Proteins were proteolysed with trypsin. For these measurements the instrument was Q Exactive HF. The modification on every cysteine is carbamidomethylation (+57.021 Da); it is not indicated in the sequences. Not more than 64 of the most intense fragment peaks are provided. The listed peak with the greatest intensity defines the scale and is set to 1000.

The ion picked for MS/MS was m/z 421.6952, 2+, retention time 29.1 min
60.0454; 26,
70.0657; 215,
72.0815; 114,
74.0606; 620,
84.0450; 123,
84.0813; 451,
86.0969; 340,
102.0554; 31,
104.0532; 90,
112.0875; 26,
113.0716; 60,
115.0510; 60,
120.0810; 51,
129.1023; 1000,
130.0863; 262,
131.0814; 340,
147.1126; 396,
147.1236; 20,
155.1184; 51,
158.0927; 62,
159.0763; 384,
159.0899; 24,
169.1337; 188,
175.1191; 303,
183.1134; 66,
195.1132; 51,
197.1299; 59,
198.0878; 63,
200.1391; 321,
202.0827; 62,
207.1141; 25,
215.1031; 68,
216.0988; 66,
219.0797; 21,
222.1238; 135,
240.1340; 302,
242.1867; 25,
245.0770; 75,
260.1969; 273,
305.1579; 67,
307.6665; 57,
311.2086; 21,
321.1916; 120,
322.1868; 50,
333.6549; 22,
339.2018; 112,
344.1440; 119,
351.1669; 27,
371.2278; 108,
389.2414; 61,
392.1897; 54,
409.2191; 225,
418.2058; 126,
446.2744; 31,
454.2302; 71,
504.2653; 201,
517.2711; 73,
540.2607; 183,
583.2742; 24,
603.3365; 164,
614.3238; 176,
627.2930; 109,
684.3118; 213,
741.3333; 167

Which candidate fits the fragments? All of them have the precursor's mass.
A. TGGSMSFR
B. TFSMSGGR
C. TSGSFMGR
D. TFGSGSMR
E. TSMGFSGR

Result: A, TGGSMSFR. Matching b and y ions: 9 for A, 2 for B, 2 for C, 2 for D and 2 for E.

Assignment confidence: 99%
Fragment annotation: {"60.0454": "imm. S", "74.0606": "a1", "104.0532": "imm. M", "112.0875": "imm. R-NH3", "120.0810": "imm. F", "131.0814": "a2", "158.0927": "y1-NH3", "159.0763": "b2", "175.1191": "y1", "198.0878": "b3-H2O", "202.0827": "int GGS", "216.0988": "b3", "305.1579": "y2-NH3", "322.1868": "y2", "333.6549": "y6-H2O++", "392.1897": "y3-NH3", "409.2191": "y3", "540.2607": "y4", "627.2930": "y5", "684.3118": "y6", "741.3333": "y7"}